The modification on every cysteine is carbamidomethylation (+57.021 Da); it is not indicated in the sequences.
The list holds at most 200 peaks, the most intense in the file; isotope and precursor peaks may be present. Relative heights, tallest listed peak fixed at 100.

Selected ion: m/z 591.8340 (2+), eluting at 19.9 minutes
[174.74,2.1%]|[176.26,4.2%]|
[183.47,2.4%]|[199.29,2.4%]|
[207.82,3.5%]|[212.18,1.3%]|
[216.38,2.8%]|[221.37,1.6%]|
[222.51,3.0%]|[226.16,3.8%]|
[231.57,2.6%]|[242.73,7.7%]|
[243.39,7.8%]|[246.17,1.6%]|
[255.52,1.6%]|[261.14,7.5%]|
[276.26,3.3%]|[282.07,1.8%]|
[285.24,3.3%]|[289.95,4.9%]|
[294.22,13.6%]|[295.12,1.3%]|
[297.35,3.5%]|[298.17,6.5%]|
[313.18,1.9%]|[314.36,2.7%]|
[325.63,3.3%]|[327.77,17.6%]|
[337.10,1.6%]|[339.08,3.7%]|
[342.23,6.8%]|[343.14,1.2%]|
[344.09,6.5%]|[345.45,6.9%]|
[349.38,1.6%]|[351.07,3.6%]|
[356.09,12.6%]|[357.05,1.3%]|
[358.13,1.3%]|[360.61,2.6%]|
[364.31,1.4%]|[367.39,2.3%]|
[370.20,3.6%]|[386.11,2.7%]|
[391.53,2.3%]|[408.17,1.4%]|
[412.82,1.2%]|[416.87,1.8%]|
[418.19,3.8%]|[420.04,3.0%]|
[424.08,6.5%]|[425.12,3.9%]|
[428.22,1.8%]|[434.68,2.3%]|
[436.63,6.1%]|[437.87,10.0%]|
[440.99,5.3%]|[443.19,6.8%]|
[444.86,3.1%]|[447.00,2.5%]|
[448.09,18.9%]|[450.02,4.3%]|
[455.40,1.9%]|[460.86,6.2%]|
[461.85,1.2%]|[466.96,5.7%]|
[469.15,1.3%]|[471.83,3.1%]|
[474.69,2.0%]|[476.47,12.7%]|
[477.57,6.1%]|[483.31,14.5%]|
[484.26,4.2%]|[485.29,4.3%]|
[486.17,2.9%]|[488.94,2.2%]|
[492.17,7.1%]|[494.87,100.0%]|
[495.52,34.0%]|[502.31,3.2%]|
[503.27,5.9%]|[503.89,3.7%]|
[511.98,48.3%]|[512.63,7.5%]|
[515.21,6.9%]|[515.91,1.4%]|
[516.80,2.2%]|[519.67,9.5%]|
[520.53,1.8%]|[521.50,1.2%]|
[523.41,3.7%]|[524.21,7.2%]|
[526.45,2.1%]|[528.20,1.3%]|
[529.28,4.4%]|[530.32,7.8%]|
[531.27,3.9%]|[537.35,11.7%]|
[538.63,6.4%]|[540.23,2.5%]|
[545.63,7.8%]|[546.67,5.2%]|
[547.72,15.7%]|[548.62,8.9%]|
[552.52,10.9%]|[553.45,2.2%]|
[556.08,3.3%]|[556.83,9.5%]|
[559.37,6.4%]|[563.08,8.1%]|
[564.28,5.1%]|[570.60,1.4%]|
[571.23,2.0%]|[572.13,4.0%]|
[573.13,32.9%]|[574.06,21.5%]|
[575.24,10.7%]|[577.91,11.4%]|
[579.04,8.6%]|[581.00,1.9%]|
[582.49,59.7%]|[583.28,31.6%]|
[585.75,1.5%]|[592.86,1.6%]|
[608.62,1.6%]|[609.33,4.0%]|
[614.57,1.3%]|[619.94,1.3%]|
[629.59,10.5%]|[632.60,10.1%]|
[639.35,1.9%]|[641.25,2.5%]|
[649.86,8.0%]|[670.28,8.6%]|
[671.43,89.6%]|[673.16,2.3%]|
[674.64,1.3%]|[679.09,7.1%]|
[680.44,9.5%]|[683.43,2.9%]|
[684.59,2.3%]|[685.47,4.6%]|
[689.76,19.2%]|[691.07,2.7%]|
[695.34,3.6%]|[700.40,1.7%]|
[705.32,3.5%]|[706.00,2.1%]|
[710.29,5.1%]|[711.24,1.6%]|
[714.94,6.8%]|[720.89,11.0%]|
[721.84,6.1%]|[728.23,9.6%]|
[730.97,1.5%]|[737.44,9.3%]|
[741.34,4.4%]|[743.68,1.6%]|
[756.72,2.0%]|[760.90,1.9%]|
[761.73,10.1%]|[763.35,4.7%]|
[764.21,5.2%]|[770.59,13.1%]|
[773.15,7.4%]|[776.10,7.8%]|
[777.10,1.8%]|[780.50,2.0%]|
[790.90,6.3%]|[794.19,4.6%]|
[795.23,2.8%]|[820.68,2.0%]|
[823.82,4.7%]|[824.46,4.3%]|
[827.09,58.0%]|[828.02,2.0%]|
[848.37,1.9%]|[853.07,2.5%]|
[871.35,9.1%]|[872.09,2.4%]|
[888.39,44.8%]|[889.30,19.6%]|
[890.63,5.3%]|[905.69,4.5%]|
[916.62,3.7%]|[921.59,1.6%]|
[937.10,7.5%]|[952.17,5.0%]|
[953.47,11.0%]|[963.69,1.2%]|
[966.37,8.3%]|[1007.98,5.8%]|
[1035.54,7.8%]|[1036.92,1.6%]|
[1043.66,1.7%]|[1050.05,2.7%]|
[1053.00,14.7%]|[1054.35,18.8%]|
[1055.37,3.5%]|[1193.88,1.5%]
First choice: AGNIGVPASAVAR 0.99
Intensity explained: 20%
Protein: UDP-N-acetylmuramoylalanine--D-glutamate ligase (murD, A0A2T5IR27)
Protein positions: 146-158
Taxon: Trichococcus patagoniensis
Order not shown by the fragments: A1-G2, N3-I4, G5-V6, P7-R13
Explained peaks:
- b4, 356.09
- b4 isotope, 357.05
- b6, 511.98
- precursor-H2O++, 582.49
- y7, 671.43
- y9, 827.09
- y9 isotope, 828.02
- y11, 1054.35
- y11 isotope, 1055.37

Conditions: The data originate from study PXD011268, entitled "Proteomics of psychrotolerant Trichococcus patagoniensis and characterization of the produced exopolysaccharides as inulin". Derived from Trichococcus patagoniensis. Recorded for this sample: strain: DSM 18806T; material: cells; treatment: growth at 30 °C; extract: French press lysate, in-gel tryptic digest; fraction: gel slice a. The digest was prepared with trypsin. For these measurements the instrument was LTQ Orbitrap and fragmentation was done by CID. Fragments were measured at unit resolution, so match them within 0.5 m/z.